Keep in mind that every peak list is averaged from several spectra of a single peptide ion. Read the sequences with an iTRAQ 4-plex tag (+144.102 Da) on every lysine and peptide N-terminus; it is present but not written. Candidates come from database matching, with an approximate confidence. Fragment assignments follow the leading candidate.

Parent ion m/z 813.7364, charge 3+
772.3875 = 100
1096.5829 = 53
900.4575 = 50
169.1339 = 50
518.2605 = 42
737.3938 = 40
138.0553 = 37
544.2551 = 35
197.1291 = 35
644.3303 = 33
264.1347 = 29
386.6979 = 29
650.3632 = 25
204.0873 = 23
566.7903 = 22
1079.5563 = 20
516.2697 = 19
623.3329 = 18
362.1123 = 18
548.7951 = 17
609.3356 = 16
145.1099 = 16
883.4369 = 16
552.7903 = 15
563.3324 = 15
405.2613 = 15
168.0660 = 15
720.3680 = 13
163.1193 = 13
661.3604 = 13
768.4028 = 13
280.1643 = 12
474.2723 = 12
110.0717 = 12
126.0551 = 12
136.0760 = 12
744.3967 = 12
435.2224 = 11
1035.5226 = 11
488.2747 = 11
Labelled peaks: 405.2613 is y2 +KN | 563.3324 is y4 +SA | 650.3632 is y5 +S | 737.3938 is y6 +S | 900.4575 is y7 +Y | 1096.5829 is y9 +PV | 548.7951 is y9^2 | 516.2697 is b3 +YAH | 644.3303 is b4 +Q | 772.3875 is b5 +Q | 386.6979 is b5^2 | 435.2224 is b6^2 +P | 720.3680 is y6-NH3 | 883.4369 is y7-NH3 | 1079.5563 is y9-NH3 | 1035.5226 is b8-H3PO4 | 518.2605 is b8-H3PO4^2 | 566.7903 is b9-H3PO4^2 | 623.3329 is b10-H3PO4^2 | 488.2747 is a3 | 744.3967 is a5 | 169.1339 is internal-PV-CO | 197.1291 is internal-PV | 362.1123 is internal-PPS(ph) | 110.0717 is immonium H | 136.0760 is immonium Y | 145.1099 is whole tag
Best candidate: YAHQQPPS(ph)PLPVYSSSAKN
Chance of being right: 99%
Calculated monoisotopic mass: 2438.1875 Da
Cleavages seen: 10 of 18
Protein match: Paxillin (Pxn, Q8VI36)
Position in protein: 76-94
Species: Mus musculus

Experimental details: organism=Mus musculus. Precursors were fragmented using HCD.